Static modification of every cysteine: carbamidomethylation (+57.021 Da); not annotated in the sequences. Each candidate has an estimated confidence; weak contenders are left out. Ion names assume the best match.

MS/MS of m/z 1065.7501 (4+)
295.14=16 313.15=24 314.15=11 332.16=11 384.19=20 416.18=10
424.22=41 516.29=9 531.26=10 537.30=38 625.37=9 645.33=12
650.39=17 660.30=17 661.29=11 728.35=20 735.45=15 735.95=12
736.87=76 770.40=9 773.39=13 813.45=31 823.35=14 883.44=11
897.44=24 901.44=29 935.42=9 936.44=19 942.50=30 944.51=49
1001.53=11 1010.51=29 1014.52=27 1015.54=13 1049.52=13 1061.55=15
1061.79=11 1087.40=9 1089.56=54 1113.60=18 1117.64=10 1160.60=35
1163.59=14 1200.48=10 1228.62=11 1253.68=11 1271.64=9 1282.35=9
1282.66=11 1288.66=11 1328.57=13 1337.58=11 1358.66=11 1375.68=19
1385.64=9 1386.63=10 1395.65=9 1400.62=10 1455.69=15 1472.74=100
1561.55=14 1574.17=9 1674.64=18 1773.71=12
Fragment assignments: 424.22 y3 +YNK, 537.30 y4 +L, 650.39 y5 +I, 813.45 y6 +Y, 942.50 y7 +E, 1089.56 y8 +F, 1160.60 y9 +A, 1288.66 y10 +Q, 1375.68 y11 +S, 1472.74 y12 +P, 736.87 y12(2+), 1400.62 y24(2+), 332.16 b3 +MLS, 516.29 b5 +LA, 645.33 b6 +E, 773.39 b7 +Q, 901.44 b8 +Q, 1014.52 b9 +L, 1113.60 b10 +V, 1228.62 b11 +D, 1337.58 b24(2+), 1271.64 y10-NH3, 1358.66 y11-NH3, 1455.69 y12-NH3, 728.35 y12-NH3(2+), 314.15 b3-H2O, 883.44 b8-H2O, 1328.57 b24-H2O(2+), 295.14 internal PSQ-H2O, 313.15 internal PSQ, 384.19 internal PSQA, 531.26 internal PSQAF, 660.30 internal PSQAFE
Proposed sequence: MLSLAEQQLVDCAQDFNNHGCQGGLPSQAFEYILYNK as its M+1 isotope, probability 90%
PTMs: only the fixed ones | Formula: C185H280N50O60S3 | Intensity explained: 65% | Bonds covered: 20 of 36 | Protein match: Pro-cathepsin H (CTSH, P09668) | Species: Homo sapiens | Precursor neutral mass: 4258.971 Da (M+1 peak) | Order taken from the database: M1-S3, L4-A5, C12-A13, Q14-G24, Y35-K37

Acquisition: Species sampled: Homo sapiens. Sample conditions: material: lung tissue; clinical group: lung adenocarcinoma tumor; method: nanoLC-MS/MS, Q Exactive Plus, data-dependent, label-free. Digest: trypsin. The data were collected using HCD fragmentation.